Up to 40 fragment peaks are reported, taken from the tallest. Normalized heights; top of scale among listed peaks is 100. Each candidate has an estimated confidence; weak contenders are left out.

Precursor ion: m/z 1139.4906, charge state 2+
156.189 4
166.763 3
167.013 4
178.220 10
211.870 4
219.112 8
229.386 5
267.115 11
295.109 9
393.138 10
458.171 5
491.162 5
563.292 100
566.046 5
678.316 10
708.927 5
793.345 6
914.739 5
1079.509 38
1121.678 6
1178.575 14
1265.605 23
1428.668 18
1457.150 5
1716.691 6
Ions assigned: 563.292 y5; 678.316 y6 +D; 793.345 y7 +D; 1079.509 y10 +GTK; 1178.575 y11 +V; 1265.605 y12 +S; 1428.668 y13 +Y; 295.109 b2 +YM; 458.171 b3 +Y; 267.115 a2; 393.138 int. YDN
Leading candidate: YMYDNYYSVGTKDDPYAGR
Match confidence: 99%
Alternative assignments: n/a
Modifications: none
Chemical formula: C102H140N24O34S
Mass error: -0.8 ppm
Intensity explained: 76%
Bond coverage: 9 of 18
Protein match: GldK (gldK, A5FIS8)
Position in protein: 144-162
Organism: Flavobacterium johnsoniae
Measured neutral mass: 2276.967 Da
Order not fixed by the main ion series: Y1-M2, D4-Y6, G10-K12, P15-R19

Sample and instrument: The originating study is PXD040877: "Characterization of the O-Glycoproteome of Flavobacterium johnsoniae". Material from Flavobacterium johnsoniae UW101 was analysed. Conditions of this sample: strain: UW101; extract: SDS-PAGE gel bands, trypsin digest. Protease for the digest: trypsin. Instrument = Orbitrap Fusion Lumos.